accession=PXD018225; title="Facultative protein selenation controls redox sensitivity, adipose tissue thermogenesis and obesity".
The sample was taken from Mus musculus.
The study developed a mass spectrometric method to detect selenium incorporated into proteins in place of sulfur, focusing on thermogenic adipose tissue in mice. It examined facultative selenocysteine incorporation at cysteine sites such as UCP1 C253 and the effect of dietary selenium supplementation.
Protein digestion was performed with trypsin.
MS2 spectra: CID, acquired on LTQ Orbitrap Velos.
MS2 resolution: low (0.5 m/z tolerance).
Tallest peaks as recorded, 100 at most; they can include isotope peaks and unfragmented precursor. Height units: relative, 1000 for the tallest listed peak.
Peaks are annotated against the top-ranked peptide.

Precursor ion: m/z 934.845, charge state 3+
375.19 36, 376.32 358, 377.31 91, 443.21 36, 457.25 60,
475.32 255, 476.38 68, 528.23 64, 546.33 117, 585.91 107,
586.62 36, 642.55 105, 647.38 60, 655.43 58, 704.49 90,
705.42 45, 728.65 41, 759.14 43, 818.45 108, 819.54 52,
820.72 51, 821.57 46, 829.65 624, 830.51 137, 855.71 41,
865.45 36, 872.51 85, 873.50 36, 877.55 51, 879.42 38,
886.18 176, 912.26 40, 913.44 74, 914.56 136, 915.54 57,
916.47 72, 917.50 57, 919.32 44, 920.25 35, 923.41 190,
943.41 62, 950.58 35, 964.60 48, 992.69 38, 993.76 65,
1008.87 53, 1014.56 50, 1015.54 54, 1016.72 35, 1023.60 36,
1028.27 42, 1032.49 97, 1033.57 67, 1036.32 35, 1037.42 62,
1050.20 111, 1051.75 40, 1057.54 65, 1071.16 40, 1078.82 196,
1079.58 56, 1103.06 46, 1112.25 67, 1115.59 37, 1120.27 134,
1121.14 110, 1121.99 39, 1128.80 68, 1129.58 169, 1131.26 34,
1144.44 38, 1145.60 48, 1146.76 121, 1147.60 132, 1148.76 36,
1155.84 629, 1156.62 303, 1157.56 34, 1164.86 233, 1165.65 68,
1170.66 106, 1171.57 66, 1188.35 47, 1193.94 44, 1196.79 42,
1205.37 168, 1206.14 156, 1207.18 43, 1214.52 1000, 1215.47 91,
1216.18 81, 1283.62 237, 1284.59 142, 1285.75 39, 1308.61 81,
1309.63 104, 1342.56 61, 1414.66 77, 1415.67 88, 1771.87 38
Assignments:
376.32 → y1
475.32 → y2
546.33 → y3
647.38 → y4
704.49 → y5
818.45 → y6
1032.49 → y8
1145.60 → y9
443.21 → b2
872.51 → b6
943.41 → b7
1057.54 → b8
1170.66 → b9
585.91 → b9++
1283.62 → b10
642.55 → b10++
1414.66 → b11
829.65 → b13++
886.18 → b14++
1050.20 → b17++
1078.82 → b18++
1164.86 → b20++
1214.52 → b21++
457.25 → y2-H2O
916.47 → y7-NH3
1014.56 → y8-H2O
1015.54 → y8-NH3
1120.27 → b19-H2O++
1155.84 → b20-H2O++
1205.37 → b21-H2O++
377.31 → y1 isotope
476.38 → y2 isotope
705.42 → y5 isotope
819.54 → y6 isotope
1016.72 → y8-NH3 isotope
1033.57 → y8 isotope
1284.59 → b10 isotope
Best hit: [TMT6plex]-NVDSNLANLIMNEIVDNGTAVK[TMT6plex]
Probability: 0.99
Competing matches: none found
Formula: C114[13C]8H206N30[15N]2O40S
Calculated mass: 2801.4999 Da
Intensity explained: 59%
Backbone bonds with an ion: 15 of 21
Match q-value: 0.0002
Protein match: Spastin (Spast, Q9QYY8)
Organism: Mus musculus